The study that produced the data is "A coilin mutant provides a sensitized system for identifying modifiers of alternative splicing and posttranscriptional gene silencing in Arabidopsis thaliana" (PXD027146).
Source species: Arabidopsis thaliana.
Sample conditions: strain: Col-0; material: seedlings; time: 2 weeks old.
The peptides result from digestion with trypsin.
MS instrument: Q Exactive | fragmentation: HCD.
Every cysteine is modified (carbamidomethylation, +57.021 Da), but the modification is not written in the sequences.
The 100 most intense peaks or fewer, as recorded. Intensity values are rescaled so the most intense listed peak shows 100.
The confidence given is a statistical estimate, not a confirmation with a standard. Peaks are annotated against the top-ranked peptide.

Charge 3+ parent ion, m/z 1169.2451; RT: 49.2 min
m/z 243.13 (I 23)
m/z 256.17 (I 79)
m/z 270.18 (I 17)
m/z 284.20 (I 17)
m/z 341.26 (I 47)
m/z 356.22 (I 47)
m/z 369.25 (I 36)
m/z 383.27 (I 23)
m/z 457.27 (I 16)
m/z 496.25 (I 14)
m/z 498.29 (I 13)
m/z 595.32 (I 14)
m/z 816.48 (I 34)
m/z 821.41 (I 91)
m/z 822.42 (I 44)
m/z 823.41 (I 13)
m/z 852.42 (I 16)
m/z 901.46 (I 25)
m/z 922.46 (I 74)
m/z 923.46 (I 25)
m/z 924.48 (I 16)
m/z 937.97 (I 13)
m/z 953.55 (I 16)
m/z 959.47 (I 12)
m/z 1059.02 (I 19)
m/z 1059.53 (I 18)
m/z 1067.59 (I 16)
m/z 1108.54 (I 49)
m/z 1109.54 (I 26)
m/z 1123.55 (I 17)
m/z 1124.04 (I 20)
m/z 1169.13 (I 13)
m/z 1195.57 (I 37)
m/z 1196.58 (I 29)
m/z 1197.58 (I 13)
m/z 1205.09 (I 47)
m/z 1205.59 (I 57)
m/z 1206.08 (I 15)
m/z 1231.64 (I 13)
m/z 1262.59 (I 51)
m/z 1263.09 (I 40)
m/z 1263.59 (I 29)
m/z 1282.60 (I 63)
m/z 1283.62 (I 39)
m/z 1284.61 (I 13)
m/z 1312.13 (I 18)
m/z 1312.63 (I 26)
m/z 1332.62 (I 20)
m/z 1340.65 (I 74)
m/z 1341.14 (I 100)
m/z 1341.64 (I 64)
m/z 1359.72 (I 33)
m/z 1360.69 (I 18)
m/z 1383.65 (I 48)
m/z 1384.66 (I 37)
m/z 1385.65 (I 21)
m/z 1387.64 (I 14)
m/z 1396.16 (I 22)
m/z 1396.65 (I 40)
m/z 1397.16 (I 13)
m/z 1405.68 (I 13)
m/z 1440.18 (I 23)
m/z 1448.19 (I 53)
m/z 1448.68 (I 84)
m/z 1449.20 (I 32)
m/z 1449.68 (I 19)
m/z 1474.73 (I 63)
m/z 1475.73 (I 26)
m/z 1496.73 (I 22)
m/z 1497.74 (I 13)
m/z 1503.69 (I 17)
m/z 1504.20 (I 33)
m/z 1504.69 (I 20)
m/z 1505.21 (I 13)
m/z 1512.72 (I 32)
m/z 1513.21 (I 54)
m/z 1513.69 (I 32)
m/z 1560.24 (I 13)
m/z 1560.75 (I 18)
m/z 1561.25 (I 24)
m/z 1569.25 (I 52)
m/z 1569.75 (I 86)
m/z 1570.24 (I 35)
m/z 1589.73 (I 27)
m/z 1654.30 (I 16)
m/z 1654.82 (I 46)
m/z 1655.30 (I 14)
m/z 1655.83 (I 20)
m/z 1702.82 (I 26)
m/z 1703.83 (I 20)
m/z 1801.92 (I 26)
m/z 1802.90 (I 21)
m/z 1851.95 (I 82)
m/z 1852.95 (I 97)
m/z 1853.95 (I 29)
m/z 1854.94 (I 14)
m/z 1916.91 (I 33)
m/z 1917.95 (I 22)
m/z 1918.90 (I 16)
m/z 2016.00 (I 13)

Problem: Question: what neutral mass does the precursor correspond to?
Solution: Multiplying (m/z − 1.00728) by 3 gives a neutral mass of 3504.713 Da.

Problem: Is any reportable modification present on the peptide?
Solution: None to report.

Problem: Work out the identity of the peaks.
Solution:
y7 816.48
y8 +H 953.55
y9 +N 1067.59
y11 +EY 1359.72
y12 +D 1474.73
y13 +D 1589.73
y14 +L 1702.82
y15 +V 1801.92
y15++ 901.46
y16 +D 1916.91
y17 +V 2016.00
y18++ +T 1059.02
y19++ +E 1123.55
y20++ +Y 1205.09
y21++ +D 1262.59
y22++ +V 1312.13
y23++ +G 1340.65
y25++ +SQ 1448.19
y26++ +E 1512.72
y27++ +L 1569.25
y29++ +GI 1654.30
b3 +VVG 256.17
b4 +I 369.25
y20-NH3++ 1196.58
y24-NH3++ 1396.16
y26-H2O++ 1503.69
y27-H2O++ 1560.24
a4 341.26
int. LE 243.13
int. VGI 270.18
int. GIL 284.20
int. ILE 356.22
int. VGIL 383.27
y18++ iso1 1059.53
y19++ iso1 1124.04
y21++ iso1 1263.09
y21++ iso2 1263.59
y22++ iso1 1312.63
y23++ iso1 1341.14
y23++ iso2 1341.64
y25++ iso1 1448.68
y12 iso1 1475.73
y26-H2O++ iso1 1504.20
y26-H2O++ iso2 1504.69
y26++ iso1 1513.21
y27-H2O++ iso1 1560.75
y27-H2O++ iso2 1561.25
y27++ iso1 1569.75
y27++ iso2 1570.24
y14 iso1 1703.83

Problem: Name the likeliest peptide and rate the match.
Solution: VVGILESQGVDYETVDVLDDEYNHGLRETLK (almost certain)

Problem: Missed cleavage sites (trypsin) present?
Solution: The number of missed sites is 1: after R27.

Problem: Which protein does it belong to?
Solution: Bifunctional monothiol glutaredoxin-S16, chloroplastic (GRXS16, Q8H7F6), residues 225 to 255 (shared; other genes: 2).